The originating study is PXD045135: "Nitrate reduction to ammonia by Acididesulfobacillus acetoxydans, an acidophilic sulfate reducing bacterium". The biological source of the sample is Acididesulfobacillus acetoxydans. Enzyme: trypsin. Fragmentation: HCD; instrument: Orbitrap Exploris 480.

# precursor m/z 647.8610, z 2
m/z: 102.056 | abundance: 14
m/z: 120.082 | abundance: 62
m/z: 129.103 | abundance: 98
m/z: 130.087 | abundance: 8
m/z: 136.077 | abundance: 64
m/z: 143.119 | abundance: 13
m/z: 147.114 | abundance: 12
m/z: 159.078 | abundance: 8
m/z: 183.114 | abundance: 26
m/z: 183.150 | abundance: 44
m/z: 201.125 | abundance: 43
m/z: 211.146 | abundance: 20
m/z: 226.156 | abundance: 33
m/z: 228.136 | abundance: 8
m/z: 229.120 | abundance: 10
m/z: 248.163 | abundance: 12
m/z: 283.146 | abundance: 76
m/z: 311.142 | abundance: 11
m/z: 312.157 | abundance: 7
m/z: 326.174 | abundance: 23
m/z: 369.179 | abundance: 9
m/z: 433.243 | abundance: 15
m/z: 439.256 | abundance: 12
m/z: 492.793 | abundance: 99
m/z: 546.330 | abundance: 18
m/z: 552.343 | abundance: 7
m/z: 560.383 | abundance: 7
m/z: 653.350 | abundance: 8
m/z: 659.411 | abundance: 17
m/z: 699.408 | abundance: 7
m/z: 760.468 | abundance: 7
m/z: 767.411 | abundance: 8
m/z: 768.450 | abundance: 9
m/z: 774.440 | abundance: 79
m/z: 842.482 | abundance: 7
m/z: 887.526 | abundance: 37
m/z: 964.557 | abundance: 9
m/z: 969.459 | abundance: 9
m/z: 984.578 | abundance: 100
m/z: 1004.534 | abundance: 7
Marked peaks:
120.082,imm(F)
129.103,y1-H2O
130.087,y1-NH3
136.077,imm(Y)
147.114,y1
183.150,int. PL-CO
201.125,y2-NH3
211.146,int. PL
228.136,int. LN
229.120,int. LD
283.146,a2
311.142,b2
326.174,int. PLD
433.243,y4
439.256,int. PLDI
492.793,y9++
546.330,y5
552.343,int. PLDIL
659.411,y6
774.440,y7
887.526,y8
984.578,y9
Ranked matches:
#1 FYPLDILNTAK (99%)
Mass error: +8.1 ppm | Bond coverage: 7 of 10 | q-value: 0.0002 | Protein match: 4Fe-4S ferredoxin, iron-sulphur binding, conserved site (DEACI_4128, A0A8S0Y4V7) | Residues: 176-186 | Taxon: Acididesulfobacillus acetoxydans | Measured neutral mass: 1293.707 Da | Order not fixed by the main ion series: F1-Y2, N8-A10